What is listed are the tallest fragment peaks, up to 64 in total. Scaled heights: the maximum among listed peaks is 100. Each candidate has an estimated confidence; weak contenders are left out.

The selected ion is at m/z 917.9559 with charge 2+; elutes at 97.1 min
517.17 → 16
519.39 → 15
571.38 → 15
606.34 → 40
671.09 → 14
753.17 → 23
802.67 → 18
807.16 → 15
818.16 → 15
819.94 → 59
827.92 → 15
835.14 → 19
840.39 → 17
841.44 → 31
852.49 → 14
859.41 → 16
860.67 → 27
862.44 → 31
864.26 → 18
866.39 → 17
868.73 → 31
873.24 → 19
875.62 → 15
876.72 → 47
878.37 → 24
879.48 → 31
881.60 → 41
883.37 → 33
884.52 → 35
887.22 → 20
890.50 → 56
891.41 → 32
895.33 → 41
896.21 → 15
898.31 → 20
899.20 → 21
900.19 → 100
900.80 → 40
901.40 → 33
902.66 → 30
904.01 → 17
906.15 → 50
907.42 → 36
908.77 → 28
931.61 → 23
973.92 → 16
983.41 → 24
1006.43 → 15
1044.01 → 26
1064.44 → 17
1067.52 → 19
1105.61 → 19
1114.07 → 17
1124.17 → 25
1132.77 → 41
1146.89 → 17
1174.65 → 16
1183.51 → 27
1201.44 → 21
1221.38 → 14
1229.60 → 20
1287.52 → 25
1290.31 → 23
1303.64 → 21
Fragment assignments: 519.39 is y5; 606.34 is y6 +S; 1174.65 is y10; 1287.52 is y11 +I; 1229.60 is b10; 1064.44 is b9-H2O
Plausible peptides:
1. SFVTIIEEYFSTGDVK [fairly confident]
Formula: C85H127N17O28; Calculated mass: 1833.9036 Da; Precursor mass error: -3.5 ppm; Intensity explained: 8%; Measured neutral mass: 1833.897 Da; Order not fixed by the main ion series: S1-I5, E7-F10, T12-K16

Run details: The sample was digested using trypsin. Method used for fragmentation: CID. Fragment masses are of low resolution, good to about 0.5 m/z.